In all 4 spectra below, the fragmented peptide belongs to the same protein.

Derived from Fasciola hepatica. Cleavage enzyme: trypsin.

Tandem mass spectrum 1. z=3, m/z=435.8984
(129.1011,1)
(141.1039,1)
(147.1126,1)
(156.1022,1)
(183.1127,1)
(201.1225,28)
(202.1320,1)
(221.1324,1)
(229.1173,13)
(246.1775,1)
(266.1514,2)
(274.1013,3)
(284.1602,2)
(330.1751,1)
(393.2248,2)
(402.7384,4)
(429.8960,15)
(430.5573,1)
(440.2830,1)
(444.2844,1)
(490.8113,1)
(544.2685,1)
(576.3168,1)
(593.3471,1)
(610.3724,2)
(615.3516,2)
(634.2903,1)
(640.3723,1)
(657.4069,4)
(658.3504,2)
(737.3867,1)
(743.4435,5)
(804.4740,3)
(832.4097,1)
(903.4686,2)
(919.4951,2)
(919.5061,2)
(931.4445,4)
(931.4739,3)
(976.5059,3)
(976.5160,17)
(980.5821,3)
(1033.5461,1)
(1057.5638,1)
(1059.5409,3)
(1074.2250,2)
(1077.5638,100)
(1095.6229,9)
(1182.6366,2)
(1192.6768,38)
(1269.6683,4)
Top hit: DLTGDFGRPTVK
Match confidence: 99%
Fragment ions: y10 at 1077.5638; a2 at 201.1225; y9 at 976.5160; parent-18^3+ at 429.8960; b2 at 229.1173; y7^2+ at 402.7384; y6 at 657.4069; y7 at 804.4740; TGD internal at 274.1013; y10-18 at 1059.5409; y8 at 919.4951; y1-18 at 129.1011; y6-17 at 640.3723; y1 at 147.1126; y2 at 246.1775; y4 at 444.2844

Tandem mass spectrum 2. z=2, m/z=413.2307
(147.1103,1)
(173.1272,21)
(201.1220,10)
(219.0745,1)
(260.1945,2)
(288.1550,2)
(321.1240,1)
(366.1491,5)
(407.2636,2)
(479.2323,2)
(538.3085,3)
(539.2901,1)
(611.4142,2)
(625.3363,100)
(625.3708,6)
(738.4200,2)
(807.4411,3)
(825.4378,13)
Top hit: SISMFLK
Match confidence: 99%
Fragment ions: y5 at 625.3363; a2 at 173.1272; b2 at 201.1220; SMF internal at 366.1491; y4 at 538.3085; y3 at 407.2636; y6 at 738.4200; ISMF internal at 479.2323; y2 at 260.1945; b3 at 288.1550; y1 at 147.1103

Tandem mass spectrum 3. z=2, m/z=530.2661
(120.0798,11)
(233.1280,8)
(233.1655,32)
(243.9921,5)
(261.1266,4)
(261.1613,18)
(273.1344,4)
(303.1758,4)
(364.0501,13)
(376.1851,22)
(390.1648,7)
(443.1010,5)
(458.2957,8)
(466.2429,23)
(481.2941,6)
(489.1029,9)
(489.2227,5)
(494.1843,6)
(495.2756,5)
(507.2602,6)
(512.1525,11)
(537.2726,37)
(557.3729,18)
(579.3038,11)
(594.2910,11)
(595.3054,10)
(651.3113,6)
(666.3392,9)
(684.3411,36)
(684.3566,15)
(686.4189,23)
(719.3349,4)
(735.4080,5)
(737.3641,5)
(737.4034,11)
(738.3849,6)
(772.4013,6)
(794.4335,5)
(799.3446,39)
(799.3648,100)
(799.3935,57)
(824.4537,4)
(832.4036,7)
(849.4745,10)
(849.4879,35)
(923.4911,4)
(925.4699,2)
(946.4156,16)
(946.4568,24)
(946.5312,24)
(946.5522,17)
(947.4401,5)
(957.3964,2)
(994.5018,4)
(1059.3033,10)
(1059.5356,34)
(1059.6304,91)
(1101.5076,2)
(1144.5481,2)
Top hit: LFDFAYQR
Match confidence: 99%
Fragment ions: y6 at 799.3648; y4 at 537.2726; y5 at 684.3411; a2 at 233.1655; y7 at 946.4568; y3 at 466.2429; b3 at 376.1851; b2 at 261.1613; b5 at 594.2910; imm. F at 120.0798; y2 at 303.1758

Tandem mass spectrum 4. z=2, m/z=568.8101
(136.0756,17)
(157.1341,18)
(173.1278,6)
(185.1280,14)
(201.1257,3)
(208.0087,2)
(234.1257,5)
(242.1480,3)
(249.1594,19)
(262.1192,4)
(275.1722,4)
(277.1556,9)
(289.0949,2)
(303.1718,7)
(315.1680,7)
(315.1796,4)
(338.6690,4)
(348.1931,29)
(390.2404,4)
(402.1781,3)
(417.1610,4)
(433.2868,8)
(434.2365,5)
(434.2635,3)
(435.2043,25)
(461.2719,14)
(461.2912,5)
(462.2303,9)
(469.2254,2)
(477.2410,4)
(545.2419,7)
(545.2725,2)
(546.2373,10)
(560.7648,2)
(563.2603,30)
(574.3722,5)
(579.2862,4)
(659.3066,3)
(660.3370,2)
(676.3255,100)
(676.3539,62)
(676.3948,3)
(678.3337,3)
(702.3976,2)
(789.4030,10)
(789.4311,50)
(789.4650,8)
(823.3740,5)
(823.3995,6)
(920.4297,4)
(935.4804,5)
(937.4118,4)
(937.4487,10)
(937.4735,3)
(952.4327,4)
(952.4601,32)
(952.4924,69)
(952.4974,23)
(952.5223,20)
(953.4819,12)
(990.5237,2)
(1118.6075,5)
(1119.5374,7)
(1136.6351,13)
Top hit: AIYIIQC(+57.02)QK
Match confidence: 99%
Fragment ions: y7 at 952.4924; y5 at 676.3539; y6 at 789.4311; y4 at 563.2603; b3 at 348.1931; y3 at 435.2043; IY-28 internal at 249.1594; a2 at 157.1341; imm. Y at 136.0756; b4 at 461.2719; b2 at 185.1280; y4-17 at 546.2373; IY internal at 277.1556; y7-17 at 935.4804; IYI internal at 390.2404; y2 at 275.1722; y5-17 at 659.3066; QC(+57.02) internal at 289.0949; b8 at 990.5237

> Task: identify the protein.
Vacuolar protein sorting-associated protein VTA1 (D915_008462, A0A4E0RIK4).

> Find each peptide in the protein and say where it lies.
SISMFLK (12-18), LFDFAYQR (93-100), DLTGDFGRPTVK (101-112), AIYIIQCQK (145-153).

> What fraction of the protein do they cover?
Covered residues: 36/265 (14%).